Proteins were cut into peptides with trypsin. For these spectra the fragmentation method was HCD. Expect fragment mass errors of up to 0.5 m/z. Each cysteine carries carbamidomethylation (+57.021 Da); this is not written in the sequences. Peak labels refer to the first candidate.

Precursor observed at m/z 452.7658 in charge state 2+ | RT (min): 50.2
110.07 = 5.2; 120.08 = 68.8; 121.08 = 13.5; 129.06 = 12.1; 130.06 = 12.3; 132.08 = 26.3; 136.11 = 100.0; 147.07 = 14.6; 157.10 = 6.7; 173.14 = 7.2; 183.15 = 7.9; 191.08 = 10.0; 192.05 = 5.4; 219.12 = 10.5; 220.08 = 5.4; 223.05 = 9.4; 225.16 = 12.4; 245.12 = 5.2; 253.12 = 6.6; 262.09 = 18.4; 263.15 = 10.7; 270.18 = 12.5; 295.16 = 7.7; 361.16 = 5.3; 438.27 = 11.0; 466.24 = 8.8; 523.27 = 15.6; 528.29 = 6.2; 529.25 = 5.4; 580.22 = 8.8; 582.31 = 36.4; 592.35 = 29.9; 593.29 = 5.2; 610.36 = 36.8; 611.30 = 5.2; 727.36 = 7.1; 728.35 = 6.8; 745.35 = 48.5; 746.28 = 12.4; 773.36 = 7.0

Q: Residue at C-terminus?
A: L/I, that is, leucine or isoleucine.

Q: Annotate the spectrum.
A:
129.06 a_1
132.08 y_1
136.11 immonium Y
253.12 b_2-NH3
270.18 b_2
295.16 y_2
438.27 a_4
466.24 b_4
523.27 b_5
582.31 a_6
592.35 b_6-H2O
610.36 b_6
611.30 b_6 isotope
773.36 b_7

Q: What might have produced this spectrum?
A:
- RLPVGSYI [0.99]

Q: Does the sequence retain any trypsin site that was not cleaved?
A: Yes, 1: after R1.

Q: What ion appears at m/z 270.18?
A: Peak at m/z 270.18, assigned b_2: the first 2 residues (RL), charge 1+.